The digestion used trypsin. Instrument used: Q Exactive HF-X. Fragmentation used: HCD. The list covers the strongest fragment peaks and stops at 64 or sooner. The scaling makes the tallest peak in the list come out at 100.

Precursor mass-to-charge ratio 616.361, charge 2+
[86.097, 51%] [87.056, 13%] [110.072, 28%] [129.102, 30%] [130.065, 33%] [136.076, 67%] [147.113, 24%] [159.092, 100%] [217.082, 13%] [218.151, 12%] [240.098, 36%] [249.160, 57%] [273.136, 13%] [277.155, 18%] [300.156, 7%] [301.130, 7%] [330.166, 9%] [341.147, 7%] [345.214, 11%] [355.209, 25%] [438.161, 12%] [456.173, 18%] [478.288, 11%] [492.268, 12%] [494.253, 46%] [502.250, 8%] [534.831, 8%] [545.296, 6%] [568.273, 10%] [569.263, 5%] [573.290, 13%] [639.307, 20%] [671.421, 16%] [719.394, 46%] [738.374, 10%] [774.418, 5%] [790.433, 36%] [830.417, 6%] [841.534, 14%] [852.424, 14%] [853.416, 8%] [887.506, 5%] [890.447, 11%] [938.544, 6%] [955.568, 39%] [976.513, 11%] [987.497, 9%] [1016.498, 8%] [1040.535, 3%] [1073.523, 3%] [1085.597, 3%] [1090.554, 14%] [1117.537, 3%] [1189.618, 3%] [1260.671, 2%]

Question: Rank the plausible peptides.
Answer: YLNGLGRLPTK (very strong, 99%)

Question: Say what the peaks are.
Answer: y_1 = 147.113, y_3 = 345.214, y_6 = 671.421, y_8 = 841.534, y_9 = 955.568, y_9(2+) = 478.288, y_10(2+) = 534.831, b_2 = 277.155, b_7 = 774.418, b_8 = 887.506, b_10 = 1085.597, y_1-H2O = 129.102, y_9-NH3 = 938.544, a_2 = 249.160, Imm-L/I = 86.097, Imm-N = 87.056, Imm-Y = 136.076
Probably co-isolated: QQTDIAVNWAGGLHHAK/3 at m/z 615.98, with y_2 = 218.151, y_3 = 355.209, y_4 = 492.268, y_7 = 719.394, y_8 = 790.433, y_9 = 976.513, y_10 = 1090.554, y_11 = 1189.618